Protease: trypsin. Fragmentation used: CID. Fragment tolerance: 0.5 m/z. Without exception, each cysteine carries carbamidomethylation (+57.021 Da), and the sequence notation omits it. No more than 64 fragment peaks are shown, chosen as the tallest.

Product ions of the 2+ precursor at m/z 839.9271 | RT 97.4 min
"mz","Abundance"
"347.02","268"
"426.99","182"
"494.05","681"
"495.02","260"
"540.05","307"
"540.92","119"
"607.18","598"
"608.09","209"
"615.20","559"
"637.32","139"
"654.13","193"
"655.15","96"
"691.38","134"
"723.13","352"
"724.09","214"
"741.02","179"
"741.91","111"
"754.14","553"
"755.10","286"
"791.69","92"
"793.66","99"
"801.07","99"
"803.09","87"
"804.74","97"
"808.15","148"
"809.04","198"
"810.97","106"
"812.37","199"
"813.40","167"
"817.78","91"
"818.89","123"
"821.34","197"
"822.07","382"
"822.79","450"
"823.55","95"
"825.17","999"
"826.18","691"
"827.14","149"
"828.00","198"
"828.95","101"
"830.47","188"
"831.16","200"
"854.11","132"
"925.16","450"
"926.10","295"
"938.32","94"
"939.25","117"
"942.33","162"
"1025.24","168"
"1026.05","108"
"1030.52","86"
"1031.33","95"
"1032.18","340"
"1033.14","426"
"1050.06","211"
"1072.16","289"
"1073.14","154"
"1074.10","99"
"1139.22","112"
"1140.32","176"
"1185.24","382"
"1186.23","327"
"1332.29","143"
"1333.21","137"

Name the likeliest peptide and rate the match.
[Gln->pyro-Glu]-QSVELNSIAFLFDGR
Confidence: 99%

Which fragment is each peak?
  347.02 y3
  426.99 b4
  494.05 y4
  495.02 y4 isotope
  540.05 b5
  540.92 b5 isotope
  607.18 y5
  608.09 y5 isotope
  654.13 b6
  655.15 b6 isotope
  691.38 y12++
  723.13 b7-H2O
  741.02 b7 or y13++
  754.14 y6
  755.10 y6 isotope
  808.15 y7-NH3
  825.17 y7
  854.11 b8
  925.16 b9
  926.10 b9 isotope
  938.32 y8
  1025.24 y9
  1026.05 y9 isotope
  1072.16 b10
  1073.14 b10 isotope
  1139.22 y10
  1185.24 b11
  1186.23 b11 isotope
  1332.29 b12
  1333.21 b12 isotope

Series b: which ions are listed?
b4, b5, b6, b8, b9, b10, b11 and b12.

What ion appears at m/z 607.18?
That's y5 at m/z 607.18, in other words the last 5 residues (LFDGR), charge 1+.

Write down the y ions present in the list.
y3, y4, y5, y6, y7, y8, y9, y10 and y12.

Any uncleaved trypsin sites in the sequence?
No missed cleavages.